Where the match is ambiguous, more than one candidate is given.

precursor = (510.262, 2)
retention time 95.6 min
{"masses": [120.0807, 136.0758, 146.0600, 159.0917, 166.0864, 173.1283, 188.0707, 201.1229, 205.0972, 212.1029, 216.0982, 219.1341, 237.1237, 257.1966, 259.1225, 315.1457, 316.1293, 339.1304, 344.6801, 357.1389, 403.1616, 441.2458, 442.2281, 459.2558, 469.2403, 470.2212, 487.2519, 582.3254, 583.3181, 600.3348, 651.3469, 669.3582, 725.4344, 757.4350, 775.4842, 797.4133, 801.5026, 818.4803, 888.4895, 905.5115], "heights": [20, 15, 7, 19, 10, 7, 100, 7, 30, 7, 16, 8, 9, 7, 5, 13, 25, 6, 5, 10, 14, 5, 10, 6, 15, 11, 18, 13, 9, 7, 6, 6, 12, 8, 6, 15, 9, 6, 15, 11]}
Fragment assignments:
ion	m/z
y1 +W	205.0972
b5	487.2519
b6 +L	600.3348
y2-H2O	315.1457
y2-NH3	316.1293
y3-NH3	403.1616
b2-H2O	212.1029
b4-NH3	357.1389
b5-H2O	469.2403
b5-NH3	470.2212
b6-H2O	582.3254
b6-NH3	583.3181
b7-H2O	669.3582
b8-H2O	797.4133
a5	459.2558
imm W	159.0917
Plausible peptides:
1. QTSGLLSQW, high
Monoisotopic mass: 1018.5084 Da
Intensity explained: 42%
Backbone bonds with an ion: 3 of 8
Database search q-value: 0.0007
From protein: Dedicator of cytokinesis protein 10 (DOCK10, Q96BY6)
Location: 1415-1423
Order not shown by the fragments: Q1-L5, S7-Q8

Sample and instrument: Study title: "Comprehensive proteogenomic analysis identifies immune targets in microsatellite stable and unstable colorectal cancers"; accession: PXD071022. The sample was obtained from Homo sapiens. Digestion protocol: none (no protease). Acquisition was done on Orbitrap Ascend.